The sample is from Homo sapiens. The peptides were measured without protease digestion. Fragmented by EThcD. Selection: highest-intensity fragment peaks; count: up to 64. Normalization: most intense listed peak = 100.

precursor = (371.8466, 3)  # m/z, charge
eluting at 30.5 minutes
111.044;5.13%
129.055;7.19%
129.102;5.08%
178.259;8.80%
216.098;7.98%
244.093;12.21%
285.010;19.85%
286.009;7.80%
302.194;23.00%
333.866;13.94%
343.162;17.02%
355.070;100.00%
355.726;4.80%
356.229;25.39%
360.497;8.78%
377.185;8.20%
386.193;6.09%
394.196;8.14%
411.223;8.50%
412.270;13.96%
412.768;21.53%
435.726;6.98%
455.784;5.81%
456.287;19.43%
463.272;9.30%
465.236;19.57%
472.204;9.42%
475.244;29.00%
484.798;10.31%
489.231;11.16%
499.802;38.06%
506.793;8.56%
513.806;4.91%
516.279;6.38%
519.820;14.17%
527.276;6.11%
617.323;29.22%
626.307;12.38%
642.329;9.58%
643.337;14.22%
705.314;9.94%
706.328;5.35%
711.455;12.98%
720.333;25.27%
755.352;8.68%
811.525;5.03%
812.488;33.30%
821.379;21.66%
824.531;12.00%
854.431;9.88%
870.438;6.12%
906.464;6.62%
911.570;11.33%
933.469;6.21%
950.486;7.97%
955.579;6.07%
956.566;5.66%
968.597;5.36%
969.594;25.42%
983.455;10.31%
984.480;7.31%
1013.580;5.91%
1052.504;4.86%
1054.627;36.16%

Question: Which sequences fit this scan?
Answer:
1) NEVEKCTKY, 99%

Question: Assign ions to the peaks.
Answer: 216.098 (a2), 244.093 (b2), 343.162 (b3), 377.185 (y6-H2O^2), 386.193 (y6^2), 394.196 (y3-NH3), 411.223 (y3), 435.726 (y7^2), 472.204 (b4), 475.244 (c8^2), 489.231 (c4), 617.323 (c5), 626.307 (z5), 642.329 (y5), 720.333 (c6), 755.352 (z6), 821.379 (c7), 854.431 (z7), 870.438 (y7), 983.455 (z8)

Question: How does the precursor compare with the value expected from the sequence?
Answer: Against the calculated m/z of 371.8463, the error is +0.7 ppm.

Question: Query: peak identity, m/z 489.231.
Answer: Ion c4 is the peak at m/z 489.231: the first 4 residues (NEVE), charge 1+.

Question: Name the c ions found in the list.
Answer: c4, c5, c6, c7 and c8.

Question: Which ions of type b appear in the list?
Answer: b2, b3 and b4.